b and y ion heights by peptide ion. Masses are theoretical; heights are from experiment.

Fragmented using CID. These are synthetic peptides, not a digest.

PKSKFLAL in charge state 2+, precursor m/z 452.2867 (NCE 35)
132.102  3 [y1] | 203.139  14 [y2] | 226.155  26 [b2] | 294.679  3 [b5 2+] | 313.187  3 [b3] |
316.223  2 [y3] | 351.221  7 [b6 2+] | 386.739  100 [b7 2+] | 403.760  14 [y7 2+] | 441.282  5 [b4] |
463.292  2 [y4] | 588.350  4 [b5] | 591.386  4 [y5] | 678.419  75 [y6] | 701.434  23 [b6] |
772.472  15 [b7] | 806.513  9 [y7]

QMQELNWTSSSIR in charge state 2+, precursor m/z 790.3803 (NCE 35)
375.235  10 [y3] | 388.165  3 [b3] | 462.267  17 [y4] | 517.208  3 [b4] | 549.299  45 [y5] |
630.292  10 [b5] | 650.347  76 [y6] | 660.831  10 [y11 2+] | 726.351  10 [y12 2+] | 744.334  7 [b6] |
836.426  59 [y7] | 930.414  7 [b7] | 950.469  100 [y8] | 1031.462  3 [b8] | 1063.553  34 [y9] |
1192.596  24 [y10] | 1320.654  21 [y11]

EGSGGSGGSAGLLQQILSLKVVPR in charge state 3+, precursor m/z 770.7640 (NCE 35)
272.172  2 [y2] | 371.240  4 [y3] | 399.763  5 [y7 2+] | 456.305  3 [y8 2+] | 470.309  5 [y4] |
512.847  2 [y9 2+] | 576.877  5 [y10 2+] | 598.404  5 [y5] | 640.906  13 [y11 2+] | 676.253  3 [b9] |
697.448  28 [y12 2+] | 711.488  10 [y6] | 747.290  14 [b10] | 753.990  9 [y13 2+] | 782.501  63 [y14 2+] |
798.520  6 [y7] | 804.312  1 [b11] | 818.019  46 [y15 2+] | 861.535  31 [y16 2+] | 890.046  51 [y17 2+] |
911.604  6 [y8] | 917.396  2 [b12] | 918.557  100 [y18 2+] | 920.992  2 [b20 2+] | 962.073  42 [y19 2+] |
970.526  2 [b21 2+] | 990.584  30 [y20 2+] | 1019.094  12 [y21 2+] | 1020.060  9 [b22 2+] | 1024.688  4 [y9] |
1030.480  1 [b13] | 1062.610  5 [y22 2+] | 1068.587  1 [b23 2+] | 1091.121  2 [y23 2+] | 1152.746  2 [y10] |
1280.805  1 [y11]

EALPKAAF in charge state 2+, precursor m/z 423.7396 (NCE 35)
166.086  29 [y1] | 201.087  4 [b2] | 237.123  5 [y2] | 267.158  40 [y5 2+] | 308.160  1 [y3] |
314.171  6 [b3] | 323.700  8 [y6 2+] | 341.200  2 [b7 2+] | 359.218  1 [y7 2+] | 411.224  1 [b4] |
436.255  13 [y4] | 533.308  100 [y5] | 646.392  6 [y6] | 681.393  3 [b7]

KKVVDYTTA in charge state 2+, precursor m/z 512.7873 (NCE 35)
191.103  33 [y2] | 228.171  3 [b4 2+] | 257.197  8 [b2] | 285.684  1 [b5 2+] | 292.150  14 [y3] |
356.266  16 [b3] | 367.216  3 [b6 2+] | 417.740  14 [b7 2+] | 448.740  4 [y8 2+] | 455.214  64 [y4] |
468.263  78 [b8 2+] | 570.241  100 [y5] | 669.309  8 [y6] | 733.424  42 [b6] | 768.377  7 [y7] |
834.472  90 [b7] | 896.472  12 [y8] | 935.520  5 [b8]

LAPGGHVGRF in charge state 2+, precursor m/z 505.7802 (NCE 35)
379.209  2 [y3] | 413.720  100 [y8 2+] | 423.241  1 [b9 2+] | 449.238  3 [y9 2+] | 478.277  1 [y4] |
729.379  1 [y7] | 826.432  5 [y8]

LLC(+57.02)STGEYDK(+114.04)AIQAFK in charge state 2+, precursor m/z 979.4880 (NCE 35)
294.181  6 [y2] | 365.218  16 [y3] | 387.206  11 [b3] | 474.238  2 [b4] | 493.277  24 [y4] |
575.286  3 [b5] | 599.317  1 [y9 2+] | 606.361  19 [y5] | 632.307  3 [b6] | 641.293  1 [b10 2+] |
677.398  27 [y6] | 692.349  4 [y11 2+] | 733.353  7 [b12 2+] | 742.873  5 [y12 2+] | 761.350  9 [b7] |
786.389  10 [y13 2+] | 797.383  2 [b13 2+] | 832.901  8 [b14 2+] | 866.404  100 [y14 2+] | 906.435  9 [b15 2+] |
919.536  35 [y7] | 922.946  78 [y15 2+] | 924.413  11 [b8] | 1034.563  27 [y8] | 1039.440  12 [b9] |
1197.626  34 [y9] | 1281.578  11 [b10] | 1326.669  12 [y10] | 1352.615  12 [b11] | 1383.690  44 [y11] |
1465.699  25 [b12] | 1484.738  12 [y12] | 1571.770  19 [y13] | 1593.758  12 [b13] | 1664.795  8 [b14] |
1731.801  3 [y14] | 1811.863  2 [b15]